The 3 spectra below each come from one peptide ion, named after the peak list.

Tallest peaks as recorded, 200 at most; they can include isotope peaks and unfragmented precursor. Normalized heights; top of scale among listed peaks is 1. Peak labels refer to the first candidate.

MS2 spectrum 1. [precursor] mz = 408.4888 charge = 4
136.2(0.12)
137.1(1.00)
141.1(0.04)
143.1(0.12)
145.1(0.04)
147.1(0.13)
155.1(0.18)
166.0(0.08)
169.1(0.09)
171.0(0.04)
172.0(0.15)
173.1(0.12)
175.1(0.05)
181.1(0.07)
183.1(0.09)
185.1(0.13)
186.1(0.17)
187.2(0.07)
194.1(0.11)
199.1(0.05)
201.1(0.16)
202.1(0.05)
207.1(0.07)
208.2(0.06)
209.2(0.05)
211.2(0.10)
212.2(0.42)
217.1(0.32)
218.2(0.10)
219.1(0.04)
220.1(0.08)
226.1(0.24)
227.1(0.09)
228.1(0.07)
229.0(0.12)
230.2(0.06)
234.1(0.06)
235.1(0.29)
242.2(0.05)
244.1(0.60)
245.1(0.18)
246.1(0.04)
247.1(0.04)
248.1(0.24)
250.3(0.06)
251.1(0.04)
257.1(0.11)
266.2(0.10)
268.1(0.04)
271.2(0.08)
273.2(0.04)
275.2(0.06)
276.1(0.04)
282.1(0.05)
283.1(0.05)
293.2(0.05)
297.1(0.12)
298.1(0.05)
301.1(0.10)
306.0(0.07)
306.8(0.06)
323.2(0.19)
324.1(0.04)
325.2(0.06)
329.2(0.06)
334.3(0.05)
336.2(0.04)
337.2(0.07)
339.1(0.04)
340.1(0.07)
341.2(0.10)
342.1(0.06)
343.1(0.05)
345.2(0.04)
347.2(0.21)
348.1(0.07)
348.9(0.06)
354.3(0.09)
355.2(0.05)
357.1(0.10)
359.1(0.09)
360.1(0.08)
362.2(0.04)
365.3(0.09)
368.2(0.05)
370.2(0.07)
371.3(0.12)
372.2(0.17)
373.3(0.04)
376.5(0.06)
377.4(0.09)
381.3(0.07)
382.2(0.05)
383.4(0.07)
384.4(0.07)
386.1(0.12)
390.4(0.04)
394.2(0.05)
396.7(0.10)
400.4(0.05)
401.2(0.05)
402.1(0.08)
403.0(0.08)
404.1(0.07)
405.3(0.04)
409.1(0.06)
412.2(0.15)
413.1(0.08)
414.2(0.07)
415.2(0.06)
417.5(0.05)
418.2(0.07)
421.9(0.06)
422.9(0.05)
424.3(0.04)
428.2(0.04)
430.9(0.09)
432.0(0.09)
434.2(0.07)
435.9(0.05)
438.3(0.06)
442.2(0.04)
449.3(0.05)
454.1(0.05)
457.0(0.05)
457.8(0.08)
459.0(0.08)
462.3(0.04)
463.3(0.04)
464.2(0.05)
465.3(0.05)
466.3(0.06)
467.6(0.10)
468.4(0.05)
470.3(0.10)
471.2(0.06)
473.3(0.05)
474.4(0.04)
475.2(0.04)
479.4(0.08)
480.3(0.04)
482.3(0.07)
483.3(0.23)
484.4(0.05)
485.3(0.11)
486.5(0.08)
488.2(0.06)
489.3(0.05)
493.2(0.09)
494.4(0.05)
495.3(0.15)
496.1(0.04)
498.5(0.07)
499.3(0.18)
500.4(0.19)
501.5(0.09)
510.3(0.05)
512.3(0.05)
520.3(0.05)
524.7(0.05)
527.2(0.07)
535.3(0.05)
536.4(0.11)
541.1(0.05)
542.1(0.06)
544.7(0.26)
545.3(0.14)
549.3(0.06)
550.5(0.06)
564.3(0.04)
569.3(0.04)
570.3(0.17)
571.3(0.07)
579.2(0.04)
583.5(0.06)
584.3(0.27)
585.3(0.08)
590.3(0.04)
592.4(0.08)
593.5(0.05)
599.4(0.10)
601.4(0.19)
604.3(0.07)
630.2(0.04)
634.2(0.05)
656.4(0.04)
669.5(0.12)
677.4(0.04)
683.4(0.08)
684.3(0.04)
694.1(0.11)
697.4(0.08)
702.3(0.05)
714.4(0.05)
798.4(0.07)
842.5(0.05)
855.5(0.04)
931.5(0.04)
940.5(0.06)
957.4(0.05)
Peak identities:
155.1,y(1) +K[+8.0142]
212.2,y(2) +G
341.2,y(3) +E
412.2,y(4) +A
483.3,y(5) +A
584.3,y(6) +T
697.4,y(7) +I
931.5,y(9) +PH
570.3,y(11)^2 +AK[+8.0142]
266.2,b(2) +K[+8.0142]E
365.3,b(3) +V
183.1,b(3)^2
564.3,b(6) +AGA
137.1,y(1)-H2O
194.1,y(2)-H2O
323.2,y(3)-H2O
347.2,b(3)-H2O
536.4,a(6)
484.4,y(5) isotope
585.3,y(6) isotope
ID: K[+8.0142]EVAGAK[+8.0142]PHITAAEGK[+8.0142], 99%
Mods: a heavy SILAC label on K1, a heavy SILAC label on K7 and a heavy SILAC label on K16
Molecular formula: C52[13C]18H119N15[15N]6O22
Calculated monoisotopic mass: 1629.9265 Da
Error: -0.2 ppm
Observed mass: 1629.926 Da

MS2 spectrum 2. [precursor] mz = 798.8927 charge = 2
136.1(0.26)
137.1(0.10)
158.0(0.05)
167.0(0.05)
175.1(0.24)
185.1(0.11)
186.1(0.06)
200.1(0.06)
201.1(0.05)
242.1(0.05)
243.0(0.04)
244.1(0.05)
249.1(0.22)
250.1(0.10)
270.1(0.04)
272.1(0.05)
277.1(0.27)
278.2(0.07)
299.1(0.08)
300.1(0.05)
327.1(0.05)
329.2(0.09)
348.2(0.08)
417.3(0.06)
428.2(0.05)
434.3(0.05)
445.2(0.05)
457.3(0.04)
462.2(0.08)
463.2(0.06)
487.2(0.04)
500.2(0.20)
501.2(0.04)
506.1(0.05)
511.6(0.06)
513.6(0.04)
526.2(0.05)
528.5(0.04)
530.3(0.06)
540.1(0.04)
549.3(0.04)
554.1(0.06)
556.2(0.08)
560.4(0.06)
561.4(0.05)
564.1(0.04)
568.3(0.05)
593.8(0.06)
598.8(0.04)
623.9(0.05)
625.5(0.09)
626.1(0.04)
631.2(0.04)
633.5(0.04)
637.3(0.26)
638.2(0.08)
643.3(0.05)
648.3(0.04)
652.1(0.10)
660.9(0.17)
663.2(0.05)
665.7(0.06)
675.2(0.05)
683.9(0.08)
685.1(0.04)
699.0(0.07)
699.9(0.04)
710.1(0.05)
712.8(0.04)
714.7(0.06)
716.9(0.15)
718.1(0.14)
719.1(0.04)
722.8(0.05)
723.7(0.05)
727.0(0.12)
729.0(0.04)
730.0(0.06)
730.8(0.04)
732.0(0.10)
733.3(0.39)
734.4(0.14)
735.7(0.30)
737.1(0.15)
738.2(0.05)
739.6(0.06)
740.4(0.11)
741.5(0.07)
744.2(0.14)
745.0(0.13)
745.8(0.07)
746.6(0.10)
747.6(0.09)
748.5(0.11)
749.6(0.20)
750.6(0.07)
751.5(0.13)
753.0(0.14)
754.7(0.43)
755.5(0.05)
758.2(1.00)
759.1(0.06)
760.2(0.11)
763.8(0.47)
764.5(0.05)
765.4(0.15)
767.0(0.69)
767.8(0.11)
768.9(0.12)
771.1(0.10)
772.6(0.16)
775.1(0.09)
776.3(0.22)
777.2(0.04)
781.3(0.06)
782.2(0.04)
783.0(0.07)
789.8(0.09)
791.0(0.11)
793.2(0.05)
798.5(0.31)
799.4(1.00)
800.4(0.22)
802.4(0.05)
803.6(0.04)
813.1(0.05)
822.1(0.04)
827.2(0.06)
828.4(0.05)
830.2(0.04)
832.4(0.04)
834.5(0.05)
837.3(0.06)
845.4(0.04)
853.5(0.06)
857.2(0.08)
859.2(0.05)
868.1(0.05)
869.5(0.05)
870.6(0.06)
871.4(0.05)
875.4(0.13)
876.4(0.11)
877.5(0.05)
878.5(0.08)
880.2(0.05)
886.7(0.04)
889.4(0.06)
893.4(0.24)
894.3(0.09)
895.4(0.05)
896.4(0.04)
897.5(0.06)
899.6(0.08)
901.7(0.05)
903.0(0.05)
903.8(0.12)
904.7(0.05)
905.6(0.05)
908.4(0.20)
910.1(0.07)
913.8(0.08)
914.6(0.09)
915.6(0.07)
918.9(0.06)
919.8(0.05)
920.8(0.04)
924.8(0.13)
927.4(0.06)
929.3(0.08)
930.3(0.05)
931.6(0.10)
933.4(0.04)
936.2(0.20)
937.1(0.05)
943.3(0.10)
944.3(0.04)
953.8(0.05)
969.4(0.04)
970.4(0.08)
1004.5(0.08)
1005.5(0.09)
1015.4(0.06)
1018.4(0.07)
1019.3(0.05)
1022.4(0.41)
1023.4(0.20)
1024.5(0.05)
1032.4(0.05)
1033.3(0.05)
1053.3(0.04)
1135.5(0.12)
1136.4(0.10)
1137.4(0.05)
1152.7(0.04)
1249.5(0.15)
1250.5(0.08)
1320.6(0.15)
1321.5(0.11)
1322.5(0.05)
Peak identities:
185.1,y(1) +R[+10.0083]
242.1,y(2) +G
329.2,y(3) +S
500.2,y(5) +GN
637.3,y(6) +H
765.4,y(7) +Q
893.4,y(8) +Q
1022.4,y(9) +E
1135.5,y(10) +I
1249.5,y(11) +N
625.5,y(11)^2
1320.6,y(12) +A
660.9,y(12)^2
277.1,b(2) +YL
348.2,b(3) +A
462.2,b(4) +N
832.4,b(7) +IEQ
875.4,y(8)-H2O
445.2,b(4)-NH3
943.3,b(8)-NH3
249.1,a(2)
789.8,precursor-H2O^2
501.2,y(5) isotope
638.2,y(6) isotope
894.3,y(8) isotope
944.3,b(8)-NH3 isotope
1023.4,y(9) isotope
1136.4,y(10) isotope
1250.5,y(11) isotope
1321.5,y(12) isotope
ID: YLANIEQQHGNSGR[+10.0083], 99%
Mods: a heavy SILAC label on R14
Molecular formula: C60[13C]6H103N19[15N]4O23
Calculated monoisotopic mass: 1595.7680 Da
Error: +1.8 ppm
Observed mass: 1595.771 Da

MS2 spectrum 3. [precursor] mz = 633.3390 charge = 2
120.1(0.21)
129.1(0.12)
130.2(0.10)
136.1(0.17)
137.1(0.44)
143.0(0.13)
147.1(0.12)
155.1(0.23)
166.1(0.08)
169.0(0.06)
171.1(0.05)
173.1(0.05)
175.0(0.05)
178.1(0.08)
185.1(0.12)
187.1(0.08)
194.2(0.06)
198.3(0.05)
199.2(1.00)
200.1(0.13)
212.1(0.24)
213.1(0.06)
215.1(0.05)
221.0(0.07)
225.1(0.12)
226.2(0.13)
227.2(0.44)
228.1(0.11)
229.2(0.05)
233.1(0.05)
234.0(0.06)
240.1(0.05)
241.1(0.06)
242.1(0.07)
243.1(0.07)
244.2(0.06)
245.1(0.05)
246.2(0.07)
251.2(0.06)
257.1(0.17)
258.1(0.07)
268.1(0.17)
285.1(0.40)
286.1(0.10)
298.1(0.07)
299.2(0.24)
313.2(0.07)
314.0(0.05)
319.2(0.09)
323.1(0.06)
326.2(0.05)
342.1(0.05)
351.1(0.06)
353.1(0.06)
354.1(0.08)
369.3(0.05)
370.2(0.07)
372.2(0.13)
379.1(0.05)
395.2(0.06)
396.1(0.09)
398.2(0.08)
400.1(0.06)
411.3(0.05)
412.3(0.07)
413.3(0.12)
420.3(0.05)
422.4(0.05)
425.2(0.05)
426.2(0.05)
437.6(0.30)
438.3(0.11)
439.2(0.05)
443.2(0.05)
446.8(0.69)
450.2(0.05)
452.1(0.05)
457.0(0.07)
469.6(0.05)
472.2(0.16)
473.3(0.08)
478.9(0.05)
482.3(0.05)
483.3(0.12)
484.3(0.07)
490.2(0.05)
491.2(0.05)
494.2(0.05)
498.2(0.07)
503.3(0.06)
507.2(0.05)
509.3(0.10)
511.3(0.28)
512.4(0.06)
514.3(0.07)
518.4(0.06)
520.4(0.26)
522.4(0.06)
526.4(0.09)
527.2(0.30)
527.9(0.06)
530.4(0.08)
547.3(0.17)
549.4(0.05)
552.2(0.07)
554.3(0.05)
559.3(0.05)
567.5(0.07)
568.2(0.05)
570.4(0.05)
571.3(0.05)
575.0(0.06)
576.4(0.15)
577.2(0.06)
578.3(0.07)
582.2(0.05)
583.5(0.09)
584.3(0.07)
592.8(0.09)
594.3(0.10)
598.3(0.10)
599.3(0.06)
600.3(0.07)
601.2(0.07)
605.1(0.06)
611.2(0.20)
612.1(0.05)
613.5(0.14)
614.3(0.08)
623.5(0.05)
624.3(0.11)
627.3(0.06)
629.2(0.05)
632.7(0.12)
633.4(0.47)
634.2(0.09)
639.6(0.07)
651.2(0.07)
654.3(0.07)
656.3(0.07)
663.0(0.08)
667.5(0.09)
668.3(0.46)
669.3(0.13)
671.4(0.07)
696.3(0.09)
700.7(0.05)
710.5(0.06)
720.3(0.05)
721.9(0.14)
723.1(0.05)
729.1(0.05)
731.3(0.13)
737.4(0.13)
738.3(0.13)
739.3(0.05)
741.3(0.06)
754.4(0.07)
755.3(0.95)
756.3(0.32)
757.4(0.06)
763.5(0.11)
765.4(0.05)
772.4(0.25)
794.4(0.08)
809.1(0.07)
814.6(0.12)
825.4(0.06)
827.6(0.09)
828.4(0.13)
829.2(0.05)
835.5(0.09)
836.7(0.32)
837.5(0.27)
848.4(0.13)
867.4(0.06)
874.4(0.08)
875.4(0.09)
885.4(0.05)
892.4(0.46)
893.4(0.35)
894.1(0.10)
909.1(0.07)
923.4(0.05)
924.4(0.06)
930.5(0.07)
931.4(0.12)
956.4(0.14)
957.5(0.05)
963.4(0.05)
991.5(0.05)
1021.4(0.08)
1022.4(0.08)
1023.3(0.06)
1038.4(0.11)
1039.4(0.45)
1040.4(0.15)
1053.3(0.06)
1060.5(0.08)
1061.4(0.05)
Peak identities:
155.1,y(1) +K[+8.0142]
212.1,y(2) +G
299.2,y(3) +S
413.3,y(4) +N
514.3,y(5) +T
611.2,y(6) +P
668.3,y(7) +G
755.3,y(8) +S
892.4,y(9) +H
446.8,y(9)^2
1039.4,y(10) +F
520.4,y(10)^2
227.2,b(2) +II
511.3,b(4) +FH
598.3,b(5) +S
137.1,y(1)-H2O
395.2,y(4)-H2O
396.1,y(4)-NH3
738.3,y(8)-NH3
874.4,y(9)-H2O
1021.4,y(10)-H2O
835.5,b(8)-H2O
199.2,a(2)
483.3,a(4)
624.3,precursor-H2O^2
120.1,imm. F
512.4,b(4) isotope
612.1,y(6) isotope
669.3,y(7) isotope
739.3,y(8)-NH3 isotope
756.3,y(8) isotope
1040.4,y(10) isotope
ID: IIFHSGPTNSGK[+8.0142], 99%
Mods: a heavy SILAC label on K12
Molecular formula: C50[13C]6H88N14[15N]2O17
Calculated monoisotopic mass: 1264.6655 Da
Error: -1.6 ppm
Observed mass: 1264.663 Da

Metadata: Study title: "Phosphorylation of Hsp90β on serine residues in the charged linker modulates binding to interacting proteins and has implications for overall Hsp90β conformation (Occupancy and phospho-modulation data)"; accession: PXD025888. Derived from Homo sapiens. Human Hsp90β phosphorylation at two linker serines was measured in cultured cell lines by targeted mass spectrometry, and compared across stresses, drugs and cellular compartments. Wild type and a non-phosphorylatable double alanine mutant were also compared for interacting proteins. Spectrometer: Orbitrap Fusion. Low-resolution MS/MS; allow 0.5 m/z on fragment masses.